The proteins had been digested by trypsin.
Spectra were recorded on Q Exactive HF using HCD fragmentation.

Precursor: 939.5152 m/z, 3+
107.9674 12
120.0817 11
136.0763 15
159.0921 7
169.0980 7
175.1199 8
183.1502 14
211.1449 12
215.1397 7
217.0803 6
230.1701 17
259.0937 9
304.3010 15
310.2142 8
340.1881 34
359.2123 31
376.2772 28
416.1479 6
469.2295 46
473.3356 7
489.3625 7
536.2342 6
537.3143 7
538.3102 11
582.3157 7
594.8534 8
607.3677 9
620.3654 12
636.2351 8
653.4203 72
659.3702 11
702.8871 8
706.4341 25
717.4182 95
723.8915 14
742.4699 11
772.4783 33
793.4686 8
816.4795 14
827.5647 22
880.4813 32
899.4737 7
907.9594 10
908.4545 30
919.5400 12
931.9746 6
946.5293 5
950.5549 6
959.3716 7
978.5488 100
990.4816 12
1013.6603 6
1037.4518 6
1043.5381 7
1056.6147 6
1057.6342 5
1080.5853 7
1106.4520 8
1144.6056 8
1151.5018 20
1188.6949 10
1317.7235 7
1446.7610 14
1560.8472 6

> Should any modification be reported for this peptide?
Reportable modification: yes; a TMT 6/10/11-plex tag on the N-terminus, oxidation on M19 and a TMT 6/10/11-plex tag on K20.

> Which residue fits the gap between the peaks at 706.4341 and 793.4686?
Between the peaks lies a gap of 87.0345, matching serine (S), for which the residue mass is 87.0320.

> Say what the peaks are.
376.2772 y1+; 620.3654 y3+; 717.4182 y4+; 359.2123 y4++; 880.4813 y5+; 1043.5381 y6+; 1144.6056 y7+; 607.3677 b3+; 706.4341 b4+; 793.4686 b5+; 978.5488 b7+; 1188.6949 b9+; 1317.7235 b10+; 1446.7610 b11+; 653.4203 y4-CH4SO+; 816.4795 y5-CH4SO+; 950.5549 a7+; 340.1881 int. PLE; 469.2295 int. PLEE; 582.3157 int. PLEEI; 136.0763 imm Y; 230.1701 whole tag

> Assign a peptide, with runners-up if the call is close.
1) [TMT6plex]-TYLVSGQPLEEIITYYPPM[Oxidation]K[TMT6plex] [secure]